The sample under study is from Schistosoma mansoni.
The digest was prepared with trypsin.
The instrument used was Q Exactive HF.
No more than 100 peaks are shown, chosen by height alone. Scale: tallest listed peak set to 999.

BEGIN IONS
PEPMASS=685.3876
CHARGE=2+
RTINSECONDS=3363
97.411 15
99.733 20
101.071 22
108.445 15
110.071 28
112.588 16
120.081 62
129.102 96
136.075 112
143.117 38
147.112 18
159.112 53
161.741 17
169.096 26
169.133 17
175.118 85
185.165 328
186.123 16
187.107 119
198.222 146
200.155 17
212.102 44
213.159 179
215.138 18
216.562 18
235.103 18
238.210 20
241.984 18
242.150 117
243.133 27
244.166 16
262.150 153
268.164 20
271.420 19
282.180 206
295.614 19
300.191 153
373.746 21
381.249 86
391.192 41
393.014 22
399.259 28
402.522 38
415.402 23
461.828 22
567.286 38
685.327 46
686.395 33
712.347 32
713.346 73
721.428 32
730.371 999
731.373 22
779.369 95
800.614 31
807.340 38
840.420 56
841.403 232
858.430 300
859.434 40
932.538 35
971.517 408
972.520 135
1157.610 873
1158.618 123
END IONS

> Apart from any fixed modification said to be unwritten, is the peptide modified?
No.

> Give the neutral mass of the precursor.
It is 1368.761 Da, since (m/z − 1.00728) × 2 gives that value.

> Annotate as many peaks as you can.
- 175.118: y1
- 262.150: y2
- 391.192: y3
- 730.371: y6
- 858.430: y7
- 971.517: y8
- 1157.610: y10
- 213.159: b2
- 300.191: b3
- 399.259: b4
- 713.346: y6-NH3
- 840.420: y7-H2O
- 841.403: y7-NH3
- 282.180: b3-H2O
- 381.249: b4-H2O
- 185.165: a2
- 159.112: int. VS-CO
- 169.096: int. VS-H2O
- 187.107: int. VS
- 215.138: int. LE-CO
- 242.150: int. LQ
- 243.133: int. LE
- 101.071: immonium Q
- 731.373: y6 iso1
- 859.434: y7 iso1
- 972.520: y8 iso1
- 1158.618: y10 iso1

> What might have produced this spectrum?
- IVSVLQPLEESR (confidence 99%)

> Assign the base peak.
Peak m/z 730.371 -> y6: the last 6 residues (PLEESR), charge 1+.

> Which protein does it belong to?
Protein kinase (A0A3Q0KL05), residues 94 to 105 (other genes whose proteins hold it: 1).

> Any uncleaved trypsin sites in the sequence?
No missed cleavages.